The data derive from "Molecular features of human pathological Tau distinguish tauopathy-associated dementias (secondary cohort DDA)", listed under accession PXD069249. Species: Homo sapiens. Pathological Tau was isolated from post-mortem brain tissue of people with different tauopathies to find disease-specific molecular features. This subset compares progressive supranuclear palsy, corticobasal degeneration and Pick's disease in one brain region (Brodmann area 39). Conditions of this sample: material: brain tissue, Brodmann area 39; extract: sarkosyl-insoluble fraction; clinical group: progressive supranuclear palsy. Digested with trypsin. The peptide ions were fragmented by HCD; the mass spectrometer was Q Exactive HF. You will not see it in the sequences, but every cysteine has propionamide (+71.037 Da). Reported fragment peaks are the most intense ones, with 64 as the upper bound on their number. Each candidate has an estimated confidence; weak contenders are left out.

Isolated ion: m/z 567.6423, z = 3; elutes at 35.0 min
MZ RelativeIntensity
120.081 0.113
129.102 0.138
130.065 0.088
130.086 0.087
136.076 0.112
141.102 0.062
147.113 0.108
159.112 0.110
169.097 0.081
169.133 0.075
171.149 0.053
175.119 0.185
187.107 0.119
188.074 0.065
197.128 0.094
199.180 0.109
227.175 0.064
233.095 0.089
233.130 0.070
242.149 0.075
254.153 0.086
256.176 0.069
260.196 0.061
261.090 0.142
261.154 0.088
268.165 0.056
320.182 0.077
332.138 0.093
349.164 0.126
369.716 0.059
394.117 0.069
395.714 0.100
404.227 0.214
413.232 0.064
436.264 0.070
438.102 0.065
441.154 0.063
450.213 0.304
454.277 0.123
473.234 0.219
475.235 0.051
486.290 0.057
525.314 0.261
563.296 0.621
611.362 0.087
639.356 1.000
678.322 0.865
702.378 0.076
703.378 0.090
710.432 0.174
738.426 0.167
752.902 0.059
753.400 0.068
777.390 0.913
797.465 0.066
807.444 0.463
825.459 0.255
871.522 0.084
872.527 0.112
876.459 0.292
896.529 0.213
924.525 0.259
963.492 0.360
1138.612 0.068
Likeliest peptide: RVPTANVSVVDLTCR 99%
PTMs: only the fixed ones; Formula: C71H125N23O23S; Calculated mass: 1699.9039 Da; Error: +0.7 ppm; Intensity explained: 76%; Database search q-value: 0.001; Protein: Glyceraldehyde-3-phosphate dehydrogenase (GAPDH, P04406); Organism: Homo sapiens; Observed mass: 1699.905 Da; Peptide ends: one end was not made by the enzyme; Order taken from the database: R1-V2, P3-T4
Peak assignments: b6 = 639.356; y6 = 777.390; y5 = 678.322; y4 = 563.296; b8-H2O = 807.444; y8 = 963.492; y3 = 450.213; y7 = 876.459; b5 = 525.314; b9 = 924.525; b8 = 825.459; b8-H2O++ = 404.227; a9 = 896.529; y1 = 175.119; a7 = 710.432; b7 = 738.426; y2 = 349.164; b4 = 454.277; int(VS) = 187.107; b2-NH3++ = 120.081; int(VS-CO) = 159.112; int(VP) = 197.128; y2-NH3 = 332.138; a6 = 611.362; b5-H2O++ = 254.153; int(VS-H2O) = 169.097; b6++ = 320.182; int(VP-CO) = 169.133; b4-H2O = 436.264; b2 = 256.176; b11 = 1138.612; a8 = 797.465; b8++ = 413.232; b7++ = 369.716